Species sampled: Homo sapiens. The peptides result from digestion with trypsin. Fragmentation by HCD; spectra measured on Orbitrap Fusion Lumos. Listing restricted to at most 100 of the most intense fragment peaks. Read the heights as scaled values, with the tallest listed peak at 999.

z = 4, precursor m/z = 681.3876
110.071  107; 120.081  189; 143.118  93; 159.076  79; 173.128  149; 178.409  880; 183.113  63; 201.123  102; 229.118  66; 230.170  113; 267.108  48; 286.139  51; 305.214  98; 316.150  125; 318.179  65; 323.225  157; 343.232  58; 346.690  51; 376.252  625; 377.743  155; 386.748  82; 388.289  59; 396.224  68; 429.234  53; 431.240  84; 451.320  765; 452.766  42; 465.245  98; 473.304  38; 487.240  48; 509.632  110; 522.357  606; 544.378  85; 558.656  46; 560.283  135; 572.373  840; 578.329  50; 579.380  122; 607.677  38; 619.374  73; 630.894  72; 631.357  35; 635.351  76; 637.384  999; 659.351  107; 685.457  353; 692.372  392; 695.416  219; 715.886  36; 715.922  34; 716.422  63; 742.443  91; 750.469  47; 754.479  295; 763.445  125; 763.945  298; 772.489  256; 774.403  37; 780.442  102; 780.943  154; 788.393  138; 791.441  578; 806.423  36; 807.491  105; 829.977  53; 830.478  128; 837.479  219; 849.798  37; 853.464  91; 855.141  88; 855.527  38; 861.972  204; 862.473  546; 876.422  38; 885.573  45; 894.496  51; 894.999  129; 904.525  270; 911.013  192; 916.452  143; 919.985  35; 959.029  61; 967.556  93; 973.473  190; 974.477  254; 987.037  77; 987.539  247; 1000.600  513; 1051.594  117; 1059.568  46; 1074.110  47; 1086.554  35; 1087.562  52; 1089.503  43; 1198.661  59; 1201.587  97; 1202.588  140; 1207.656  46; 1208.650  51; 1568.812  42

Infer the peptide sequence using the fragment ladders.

Since the precursor at m/z 681.3876 has charge 4+, its neutral mass is 2721.521 Da.

y series from the C-terminal end, starting value H2O + H+ (19.018):
y1 451.320: +432.302 = K(+304.21)
y2 522.357: +71.037 = A
y3 637.384: +115.027 = D
y4 750.469: +113.085 = L/I
y5 807.491: +57.022 = G
Gap from the last y ion to MH+: 1915.04 = unidentified residues

From a start of one proton (1.007), the b ions read from the N-terminal end:
b1 376.252: +375.245 = A with the terminal +304.21
b2 473.304: +97.052 = P
b3 572.373: +99.069 = V
b4 685.457: +113.084 = L/I
b5 772.489: +87.032 = S
b6 885.573: +113.084 = L/I
b7 1000.600: +115.027 = D

Joining the ladders at b 1000.600 and y 807.491: 915.44 = unidentified residues

What the steps support is [TMTpro]-APVLSLD{915.44}GLDAK[TMTpro]; they leave the rest open. L is written for L/I.

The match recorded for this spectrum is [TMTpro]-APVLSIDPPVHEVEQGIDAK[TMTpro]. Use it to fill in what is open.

- PPVHEVEQ: calculated 915.445, observed 915.44
Total: 2721.520 Da calculated, 2721.521 Da from the precursor.

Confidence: firm, 99%
Fragment assignments:
- immonium H, 110.071
- int(LS-CO), 173.128
- int(LS-H2O), 183.113
- int(LS), 201.123
- int(ID), 229.118
- int(HE), 267.108
- int(GID), 286.139
- whole tag, 305.214
- int(SID), 316.150
- b1, 376.252
- int(LSID), 429.234
- int(PPVH), 431.240
- y1, 451.320
- int(VHEV), 465.245
- b2, 473.304
- y2, 522.357
- a3, 544.378
- int(PPVHE), 560.283
- b3, 572.373
- y3-H2O, 619.374
- y3, 637.384
- int(PPVHEV), 659.351
- b4, 685.457
- b11++, 715.922
- y4, 750.469
- b5-H2O, 754.479
- b5, 772.489
- b12++, 780.442
- b12++ iso1, 780.943
- y5, 807.491
- b13++, 829.977
- y13-NH3++, 853.464
- y13++, 861.972
- b6, 885.573
- b14++, 894.496
- b16++, 987.037
- b7, 1000.600